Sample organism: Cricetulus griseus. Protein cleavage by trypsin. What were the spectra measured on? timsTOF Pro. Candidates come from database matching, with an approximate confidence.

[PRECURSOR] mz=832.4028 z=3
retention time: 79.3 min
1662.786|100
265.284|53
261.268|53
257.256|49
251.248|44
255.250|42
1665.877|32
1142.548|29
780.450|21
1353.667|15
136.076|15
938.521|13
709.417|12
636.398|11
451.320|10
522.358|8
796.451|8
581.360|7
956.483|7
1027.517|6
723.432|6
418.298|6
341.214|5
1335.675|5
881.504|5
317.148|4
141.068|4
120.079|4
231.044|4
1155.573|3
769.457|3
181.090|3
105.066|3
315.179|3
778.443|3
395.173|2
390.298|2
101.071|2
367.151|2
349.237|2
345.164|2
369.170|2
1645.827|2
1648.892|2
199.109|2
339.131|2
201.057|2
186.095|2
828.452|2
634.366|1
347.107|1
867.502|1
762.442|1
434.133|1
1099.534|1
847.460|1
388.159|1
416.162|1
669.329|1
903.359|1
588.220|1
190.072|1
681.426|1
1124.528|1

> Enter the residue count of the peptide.
Residue count: 18.

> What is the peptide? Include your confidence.
(tmtpro)-LYQSC(cam)ADPTGC(cam)GTGSNAK(tmtpro) (confidence 90%)

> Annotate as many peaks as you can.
{"101.07": "Q immonium", "136.08": "Y immonium", "390.30": "a1", "416.16": "int PTGC(cam)", "418.30": "b1", "434.13": "int SC(cam)AD", "451.32": "y1", "522.36": "y2", "581.36": "b2", "636.40": "y3", "681.43": "a3", "709.42": "b3", "723.43": "y4", "762.44": "y5-H2O", "778.44": "b4-H2O", "780.45": "y5", "796.45": "b4", "881.50": "y6", "938.52": "y7", "956.48": "b5", "1027.52": "b6", "1124.53": "b7-H2O", "1142.55": "b7", "1155.57": "y9", "1335.68": "y11-H2O", "1353.67": "y11"}

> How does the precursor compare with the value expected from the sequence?
The deviation from the calculated m/z of 832.4099 is -8.5 ppm.